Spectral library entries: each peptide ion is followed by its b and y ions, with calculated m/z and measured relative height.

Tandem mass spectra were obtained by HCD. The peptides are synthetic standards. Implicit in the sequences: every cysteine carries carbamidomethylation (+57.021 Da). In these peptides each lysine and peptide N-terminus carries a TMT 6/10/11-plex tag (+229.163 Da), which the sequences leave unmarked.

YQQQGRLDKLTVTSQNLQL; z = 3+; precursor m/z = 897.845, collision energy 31
1160.145/999 "b16²⁺",
609.825/624 "b8²⁺",
1216.687/416 "b17²⁺",
260.160/333 "y2",
1103.123/250 "b15²⁺",
895.520/208 "b11²⁺",
945.054/208 "b12²⁺",
995.578/208 "b13²⁺",
1103.616/208 "b7",
393.234/166 "b1",
844.996/166 "b10²⁺",
788.454/125 "b9²⁺",
1039.094/125 "b14²⁺",
1218.643/125 "b8",
495.770/83 "b6²⁺",
521.292/83 "b2",
649.351/83 "b3",
777.409/83 "b4",
1150.150/83 "y18²⁺",
132.102/42 "y1",
373.245/42 "y3"

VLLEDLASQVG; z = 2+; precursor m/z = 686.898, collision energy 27
799.476/999 "b5",
983.597/650 "b7",
912.560/539 "b6",
1070.630/238 "b8",
1198.688/190 "b9",
175.108/143 "y2",
684.449/127 "b4",
555.407/111 "b3",
303.166/79 "y3",
390.198/79 "y4",
329.239/48 "b1",
442.323/48 "b2"

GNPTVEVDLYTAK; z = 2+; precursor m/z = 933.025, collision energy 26
401.235/999 "b2",
376.276/779 "y1",
1041.541/779 "b8",
824.508/769 "y5",
1464.815/659 "y11",
698.403/460 "b5",
1167.646/450 "y8",
827.446/440 "b6",
939.535/420 "y6",
548.361/390 "y3",
447.313/360 "y2",
1038.603/360 "y7",
926.514/340 "b7",
711.424/320 "y4",
1154.625/280 "b9",
599.335/260 "b4",
1317.689/210 "b10",
1489.774/180 "b12",
1418.736/170 "b11",
287.192/160 "b1",
1266.714/130 "y9",
498.287/70 "b3",
1578.858/70 "y12",
732.911/60 "y11²⁺"

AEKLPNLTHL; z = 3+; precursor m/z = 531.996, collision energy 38
556.347/999 "b6²⁺",
612.889/539 "b7²⁺",
663.413/490 "b8²⁺",
269.161/430 "y2",
450.800/390 "b4²⁺",
394.258/110 "b3²⁺",
370.208/70 "y3",
430.250/30 "b2",
499.326/30 "b5²⁺",
301.207/20 "b1",
787.508/20 "b3",
900.592/20 "b4",
132.102/10 "y1",
483.293/10 "y4",
694.388/10 "y6"

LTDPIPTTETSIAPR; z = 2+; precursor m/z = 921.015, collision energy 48
559.329/999 "b3",
343.254/529 "b1",
769.466/360 "b5",
272.172/310 "y2",
175.119/270 "y1",
444.302/250 "b2",
1282.700/250 "y12",
656.382/220 "b4",
644.373/190 "y6",
343.209/150 "y3",
543.325/110 "y5",
456.293/100 "y4",
1072.563/100 "y10",
773.415/50 "y7",
874.463/30 "y8"

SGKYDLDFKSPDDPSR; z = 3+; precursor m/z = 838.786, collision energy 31
359.204/999 "y3",
1078.578/609 "b13²⁺",
639.338/180 "y9²⁺",
1021.064/180 "b12²⁺",
474.231/150 "y4",
753.393/140 "y11²⁺",
619.345/80 "b7²⁺",
1009.572/80 "b5",
1237.683/80 "b7",
175.119/70 "y1",
505.290/70 "b5²⁺",
871.508/50 "b9²⁺",
915.024/40 "b10²⁺",
686.310/20 "y6",
773.342/20 "y7",
1170.620/20 "b15²⁺",
1277.669/20 "y9",
317.202/10 "b1",
696.852/10 "y10²⁺",
731.482/10 "b3"

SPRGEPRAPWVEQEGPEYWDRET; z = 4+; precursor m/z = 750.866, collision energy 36
531.290/999 "b12³⁺",
573.976/930 "b13³⁺",
635.997/930 "b15³⁺",
706.315/861 "y5",
405.209/827 "y3",
616.990/792 "b14³⁺",
869.379/792 "y6",
378.714/758 "b5²⁺",
796.431/586 "b12²⁺",
953.492/482 "b15²⁺",
711.362/448 "b17³⁺",
1152.496/448 "y9",
520.236/413 "y4",
488.275/379 "b11³⁺",
1095.474/379 "y8",
455.253/310 "b10³⁺",
756.420/310 "b5",
924.981/310 "b14²⁺",
860.460/276 "b13²⁺",
998.421/276 "y7",
548.241/241 "y8²⁺",
731.909/241 "b11²⁺",
682.375/207 "b10²⁺",
1066.540/207 "b17²⁺",
285.682/172 "b3²⁺",
317.202/172 "b1",
1281.538/172 "y10",
337.196/138 "b7³⁺",
505.291/138 "b7²⁺",
120.066/69 "y1",
540.809/69 "b8²⁺",
765.717/69 "b18³⁺",
1123.019/69 "y18²⁺",
314.192/34 "b4²⁺",
360.875/34 "b8³⁺",
393.226/34 "b9³⁺",
570.356/34 "b3",
866.085/34 "b20³⁺",
1002.018/34 "b16²⁺",
1409.597/34 "y11"

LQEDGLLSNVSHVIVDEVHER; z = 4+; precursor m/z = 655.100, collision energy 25
810.410/999 "y14²⁺",
866.952/636 "y15²⁺",
885.488/636 "b6",
772.404/545 "b5",
578.304/272 "y15³⁺",
660.339/272 "y11²⁺",
766.894/272 "y13²⁺",
867.983/182 "b14²⁺",
540.609/91 "y14³⁺",
709.873/91 "y12²⁺"